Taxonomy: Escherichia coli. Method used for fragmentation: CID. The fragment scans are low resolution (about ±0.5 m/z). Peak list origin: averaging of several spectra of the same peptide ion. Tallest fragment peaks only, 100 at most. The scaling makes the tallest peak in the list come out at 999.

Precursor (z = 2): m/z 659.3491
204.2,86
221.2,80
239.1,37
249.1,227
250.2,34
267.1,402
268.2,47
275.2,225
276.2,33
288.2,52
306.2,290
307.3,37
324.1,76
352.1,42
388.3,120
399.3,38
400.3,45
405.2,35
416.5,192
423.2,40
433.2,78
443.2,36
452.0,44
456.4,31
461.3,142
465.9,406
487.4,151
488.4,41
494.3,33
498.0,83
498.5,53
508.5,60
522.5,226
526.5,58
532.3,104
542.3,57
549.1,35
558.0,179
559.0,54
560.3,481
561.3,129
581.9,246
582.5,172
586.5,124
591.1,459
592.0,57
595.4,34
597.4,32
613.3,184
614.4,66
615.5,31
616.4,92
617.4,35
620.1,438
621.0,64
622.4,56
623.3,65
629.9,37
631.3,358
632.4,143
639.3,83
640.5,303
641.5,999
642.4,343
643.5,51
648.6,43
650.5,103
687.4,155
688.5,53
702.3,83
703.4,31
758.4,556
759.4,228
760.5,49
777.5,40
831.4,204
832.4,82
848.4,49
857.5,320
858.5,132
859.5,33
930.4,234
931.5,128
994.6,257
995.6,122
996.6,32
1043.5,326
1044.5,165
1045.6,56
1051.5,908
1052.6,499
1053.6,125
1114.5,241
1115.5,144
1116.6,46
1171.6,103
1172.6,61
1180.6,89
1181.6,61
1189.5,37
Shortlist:
- HEGHVAAEVIAGK: confident, 99%
Mods: none; Molecular formula: C57H92N18O18; Calculated mass: 1316.6837 Da; Cleavages seen: 12 of 12; Source protein: Dihydrolipoyl dehydrogenase (lpdA, P0A9P0); Species: Escherichia coli; Stretches of unproven order: none
Interpreted peaks:
ion	m/z
y2	204.2
a2	239.1
b2-H2O	249.1
b2	267.1
y3	275.2
b3-H2O	306.2
b3	324.1
y4	388.3
a4	433.2
b4-H2O	443.2
b4	461.3
b9²⁺	465.9
y5	487.4
y5 13C	488.4
y10²⁺	498.0
b10²⁺	522.5
a5	532.3
b5-H2O	542.3
b11²⁺	558.0
b5	560.3
b5 13C	561.3
b12²⁺	586.5
y12²⁺	591.1
b6-H2O	613.3
b6-H2O 13C	614.4
y6	616.4
y6 13C	617.4
b6	631.3
b6 13C	632.4
p-H2O²⁺	650.5
y7	687.4
y7 13C	688.5
b7	702.3
b7 13C	703.4
y8	758.4
y8 13C	759.4
b8	831.4
b8 13C	832.4
y9	857.5
y9 13C	858.5
b9	930.4
b9 13C	931.5
y10	994.6
y10 13C	995.6
b10	1043.5
b10 13C	1044.5
y11	1051.5
y11 13C	1052.6
b11	1114.5
b11 13C	1115.5
b12	1171.6
b12 13C	1172.6
y12	1180.6
y12 13C	1181.6